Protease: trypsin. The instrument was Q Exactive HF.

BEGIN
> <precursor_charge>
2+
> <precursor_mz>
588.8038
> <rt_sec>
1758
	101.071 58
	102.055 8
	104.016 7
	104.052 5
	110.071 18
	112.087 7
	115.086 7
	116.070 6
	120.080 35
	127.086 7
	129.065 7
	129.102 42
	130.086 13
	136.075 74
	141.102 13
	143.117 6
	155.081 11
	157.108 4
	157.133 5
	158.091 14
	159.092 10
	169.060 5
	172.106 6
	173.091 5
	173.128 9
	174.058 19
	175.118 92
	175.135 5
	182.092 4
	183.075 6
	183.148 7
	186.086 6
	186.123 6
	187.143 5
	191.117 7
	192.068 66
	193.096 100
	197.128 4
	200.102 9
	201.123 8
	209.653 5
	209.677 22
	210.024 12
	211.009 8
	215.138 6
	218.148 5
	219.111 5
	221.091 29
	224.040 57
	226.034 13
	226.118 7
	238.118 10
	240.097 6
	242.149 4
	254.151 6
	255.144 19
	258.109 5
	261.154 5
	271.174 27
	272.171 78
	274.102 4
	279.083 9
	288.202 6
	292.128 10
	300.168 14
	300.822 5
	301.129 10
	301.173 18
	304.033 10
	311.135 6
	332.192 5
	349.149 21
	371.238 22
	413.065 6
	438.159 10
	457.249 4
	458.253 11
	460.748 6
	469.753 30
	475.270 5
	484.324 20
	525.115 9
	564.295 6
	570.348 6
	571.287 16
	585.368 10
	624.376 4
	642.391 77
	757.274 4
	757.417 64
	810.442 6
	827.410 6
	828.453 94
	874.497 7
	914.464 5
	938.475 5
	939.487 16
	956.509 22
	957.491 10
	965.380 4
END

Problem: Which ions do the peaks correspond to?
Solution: 175.118 (y1); 272.171 (y2); 371.238 (y3); 484.324 (y4); 585.368 (y5); 642.391 (y6); 757.417 (y7); 828.453 (y8); 956.509 (y9); 221.091 (b2); 349.149 (b3); 157.108 (y1-H2O); 158.091 (y1-NH3); 255.144 (y2-NH3); 624.376 (y6-H2O); 810.442 (y8-H2O); 939.487 (y9-NH3); 469.753 (y9-H2O(2+)); 193.096 (a2); 172.106 (QA-CO internal); 187.143 (TL-CO internal); 197.128 (VP internal); 200.102 (QA internal); 215.138 (TL internal); 274.102 (DGT internal); 292.128 (YQ internal); 101.071 (Imm-Q); 112.087 (Imm-R-NH3); 136.075 (Imm-Y)

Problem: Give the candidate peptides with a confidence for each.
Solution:
* GYQADGTLVPR - 0.99

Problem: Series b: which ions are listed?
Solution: b2 and b3.

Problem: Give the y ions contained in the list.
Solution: y1, y2, y3, y4, y5, y6, y7, y8 and y9.